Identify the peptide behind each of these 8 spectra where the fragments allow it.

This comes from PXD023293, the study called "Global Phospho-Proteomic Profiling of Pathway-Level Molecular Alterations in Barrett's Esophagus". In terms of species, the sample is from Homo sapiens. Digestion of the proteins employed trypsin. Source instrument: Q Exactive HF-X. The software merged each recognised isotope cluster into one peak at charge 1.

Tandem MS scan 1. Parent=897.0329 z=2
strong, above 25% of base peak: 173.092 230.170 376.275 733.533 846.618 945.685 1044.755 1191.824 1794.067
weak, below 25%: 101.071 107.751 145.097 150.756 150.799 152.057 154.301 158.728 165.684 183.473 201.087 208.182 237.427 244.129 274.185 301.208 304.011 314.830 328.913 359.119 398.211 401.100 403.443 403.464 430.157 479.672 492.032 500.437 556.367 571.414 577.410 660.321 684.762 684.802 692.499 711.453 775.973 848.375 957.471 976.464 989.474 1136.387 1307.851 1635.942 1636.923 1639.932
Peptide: TAAENDFVVLK(tmt)K(tmt) (99%)
Mods: a TMT 6/10/11-plex tag on K11 and a TMT 6/10/11-plex tag on K12
Chemical formula: C76[13C]8H139N17[15N]2O23
Error: +0.7 ppm
Protein match: Keratin, type II cytoskeletal 4 (KRT4, P19013)
Peak identities: 145.097: a2, 173.092: b2, 201.087: internal-AE, 230.170: whole tag, 244.129: b3, 359.119: internal-END, 376.275: y1, 430.157: internal-AEND, 733.533: y2, 846.618: y3, 848.375: b8, 945.685: y4, 1044.755: y5, 1191.824: y6

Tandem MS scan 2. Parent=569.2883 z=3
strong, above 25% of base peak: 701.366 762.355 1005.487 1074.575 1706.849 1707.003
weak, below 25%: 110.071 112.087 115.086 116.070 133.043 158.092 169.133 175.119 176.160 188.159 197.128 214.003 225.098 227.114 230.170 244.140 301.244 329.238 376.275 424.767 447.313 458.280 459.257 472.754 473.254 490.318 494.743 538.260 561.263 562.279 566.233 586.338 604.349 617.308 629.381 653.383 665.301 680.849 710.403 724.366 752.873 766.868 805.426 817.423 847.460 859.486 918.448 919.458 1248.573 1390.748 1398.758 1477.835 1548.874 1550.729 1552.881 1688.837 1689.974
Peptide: (tmt)-VEQN(deam)SRPVSC(cam)SGR (99%)
Mods: a TMT 6/10/11-plex tag on the N-terminus, deamidation on N4 and carbamidomethylation on C10
Chemical formula: C65[13C]4H117N22[15N]O25S
Error: +0.8 ppm
Protein match: Actin nucleation-promoting factor WASL (WASL, O00401)
Peak identities: 112.087: immonium R-17, 133.043: immonium C(cam), 158.092: y1-17, 169.133: internal-PV-28, 175.119: y1, 197.128: internal-PV, 230.170: whole tag, 244.140: internal-SR, 301.244: a1, 329.238: b1, 458.280: b2, 472.754: b6^2+, 566.233: y5, 586.338: b3, 665.301: y6, 701.366: b4, 762.355: y7, 918.448: y8, 1005.487: y9, 1248.573: y11

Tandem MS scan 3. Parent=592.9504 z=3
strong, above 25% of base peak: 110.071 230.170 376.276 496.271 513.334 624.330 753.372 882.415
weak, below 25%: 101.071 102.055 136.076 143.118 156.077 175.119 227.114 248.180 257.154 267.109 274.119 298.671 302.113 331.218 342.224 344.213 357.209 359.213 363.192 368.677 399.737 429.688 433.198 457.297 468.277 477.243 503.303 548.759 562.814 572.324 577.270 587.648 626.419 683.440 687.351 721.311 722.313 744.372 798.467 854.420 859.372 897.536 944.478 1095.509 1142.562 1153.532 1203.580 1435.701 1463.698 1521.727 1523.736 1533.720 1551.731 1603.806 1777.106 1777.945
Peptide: (tmt)-NIDDGTSDRPYSHA (80%)
Peak identities: 110.071: immonium H, 136.076: immonium Y, 227.114: y2, 230.170: whole tag, 344.213: b1, 457.297: b2, 572.324: b3, 687.351: b4, 744.372: b5, 1203.580: b9, 1435.701: a11, 1463.698: b11

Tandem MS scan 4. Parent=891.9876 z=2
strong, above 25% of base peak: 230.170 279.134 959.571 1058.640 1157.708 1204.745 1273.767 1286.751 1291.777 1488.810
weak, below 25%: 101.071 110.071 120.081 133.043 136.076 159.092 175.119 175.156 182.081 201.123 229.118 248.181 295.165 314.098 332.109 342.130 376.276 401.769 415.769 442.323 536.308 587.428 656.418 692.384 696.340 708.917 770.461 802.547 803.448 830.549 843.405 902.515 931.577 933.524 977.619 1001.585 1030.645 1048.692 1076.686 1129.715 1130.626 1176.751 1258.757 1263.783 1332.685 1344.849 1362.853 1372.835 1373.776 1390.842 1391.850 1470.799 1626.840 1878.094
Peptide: (tmt)-K(tmt)GWEVVESDLY (99%)
Mods: a TMT 6/10/11-plex tag on the N-terminus and a TMT 6/10/11-plex tag on K1
Chemical formula: C77[13C]8H129N15[15N]2O24
Error: +0.1 ppm
Protein match: NAD(P)H dehydrogenase [quinone] 1 (NQO1, P15559)
Peak identities: 136.076: immonium Y, 159.092: immonium W, 182.081: y1, 230.170: whole tag, 295.165: y2, 314.098: internal-ESD-18, 332.109: internal-ESD, 587.428: b1, 931.577: a4, 959.571: b4, 1030.645: a5, 1058.640: b5, 1129.715: a6, 1157.708: b6, 1258.757: a7, 1286.751: b7, 1373.776: b8, 1470.799: b9-18, 1488.810: b9

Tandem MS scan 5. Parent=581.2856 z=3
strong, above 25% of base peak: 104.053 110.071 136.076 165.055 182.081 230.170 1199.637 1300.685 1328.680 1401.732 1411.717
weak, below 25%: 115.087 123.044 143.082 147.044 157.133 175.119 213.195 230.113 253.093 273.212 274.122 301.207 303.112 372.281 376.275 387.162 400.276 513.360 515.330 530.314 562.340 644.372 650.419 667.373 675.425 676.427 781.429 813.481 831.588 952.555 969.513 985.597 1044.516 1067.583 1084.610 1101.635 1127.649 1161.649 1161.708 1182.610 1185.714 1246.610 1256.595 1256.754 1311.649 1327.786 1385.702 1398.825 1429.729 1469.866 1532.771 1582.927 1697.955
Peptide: (tmt)-AVIHYRDDETMY (99%)
Mods: a TMT 6/10/11-plex tag on the N-terminus
Chemical formula: C74[13C]4H117N18[15N]O24S
Error: +0.3 ppm
Protein match: Actin-related protein 2/3 complex subunit 2 (ARPC2, O15144)
Peak identities: 104.053: immonium M, 110.071: immonium H, 136.076: immonium Y, 182.081: y1, 230.170: whole tag, 273.212: a1, 301.207: b1, 372.281: a2, 387.162: internal-RDD, 400.276: b2, 513.360: b3, 650.419: b4, 813.481: b5, 952.555: b6-17, 1067.583: b7-17, 1084.610: b7, 1182.610: b8-17, 1199.637: b8, 1300.685: a9, 1311.649: b9-17, 1328.680: b9, 1401.732: a10, 1411.717: b10-18, 1429.729: b10

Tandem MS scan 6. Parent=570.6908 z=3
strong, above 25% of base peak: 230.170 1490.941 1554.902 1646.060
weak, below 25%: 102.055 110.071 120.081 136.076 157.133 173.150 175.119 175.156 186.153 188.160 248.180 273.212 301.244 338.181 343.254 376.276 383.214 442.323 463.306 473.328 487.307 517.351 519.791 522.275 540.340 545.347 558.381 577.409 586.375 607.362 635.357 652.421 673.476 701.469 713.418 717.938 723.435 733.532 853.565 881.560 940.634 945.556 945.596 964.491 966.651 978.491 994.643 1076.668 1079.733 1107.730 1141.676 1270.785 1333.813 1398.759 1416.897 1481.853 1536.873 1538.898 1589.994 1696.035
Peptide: (tmt)-GGK(tmt)PM(ox)IIYK(tmt) (55%); alternatively (tmt)-GGK(tmt)P(ox)MIIYK(tmt) (10%)
Peak identities under the best match: 136.076: immonium Y, 230.170: whole tag, 376.276: y1, 652.421: y3, 673.476: a3, 701.469: b3, 881.560: b5-64, 945.556: b5, 945.596: y6-64, 994.643: b6-64, 1107.730: b7-64, 1270.785: b8-64

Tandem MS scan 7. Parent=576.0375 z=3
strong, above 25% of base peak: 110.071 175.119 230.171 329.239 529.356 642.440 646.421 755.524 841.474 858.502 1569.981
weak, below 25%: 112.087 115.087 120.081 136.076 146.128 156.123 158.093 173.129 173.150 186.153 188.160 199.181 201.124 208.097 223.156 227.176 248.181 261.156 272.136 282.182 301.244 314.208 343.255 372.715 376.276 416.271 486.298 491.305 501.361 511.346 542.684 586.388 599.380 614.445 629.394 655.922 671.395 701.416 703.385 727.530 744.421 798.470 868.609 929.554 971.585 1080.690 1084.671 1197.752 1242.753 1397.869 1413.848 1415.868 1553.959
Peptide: (tmt)-VSLLLLPDK(tmt)NR (99%)
Mods: a TMT 6/10/11-plex tag on the N-terminus and a TMT 6/10/11-plex tag on K9
Chemical formula: C73[13C]8H142N18[15N]2O20
Error: -0.7 ppm
Protein match: Extended synaptotagmin-1 (ESYT1, Q9BSJ8)
Peak identities: 112.087: immonium R-17, 158.093: y1-17, 173.129: internal-SL-28, 175.119: y1, 199.181: internal-LL-28, 201.124: internal-SL, 227.176: internal-LL, 230.171: whole tag, 272.136: y2-17, 301.244: a1, 314.208: internal-SLL, 329.239: b1, 372.715: y4-17^2+, 416.271: b2, 486.298: y6^2+, 501.361: a3, 511.346: b3-18, 529.356: b3, 599.380: y8^2+, 614.445: a4, 629.394: y3-17, 642.440: b4, 646.421: y3, 655.922: y9^2+, 727.530: a5, 744.421: y4-17, 755.524: b5, 841.474: y5-17, 858.502: y5, 868.609: b6, 971.585: y6, 1080.690: b8, 1084.671: y7, 1197.752: y8, 1397.869: y10

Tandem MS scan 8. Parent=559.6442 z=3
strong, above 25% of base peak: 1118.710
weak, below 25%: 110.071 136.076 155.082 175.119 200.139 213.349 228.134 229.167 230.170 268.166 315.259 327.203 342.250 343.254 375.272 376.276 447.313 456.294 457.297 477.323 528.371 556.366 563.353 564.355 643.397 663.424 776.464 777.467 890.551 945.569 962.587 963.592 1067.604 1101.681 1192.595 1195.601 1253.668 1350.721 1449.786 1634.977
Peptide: NLVPGESVYGEK(tmt)R (70%)
Peak identities: 136.076: immonium Y, 175.119: y1, 200.139: a2, 228.134: b2, 230.170: whole tag, 327.203: b3, 1067.604: y7, 1253.668: y9, 1350.721: y10, 1449.786: y11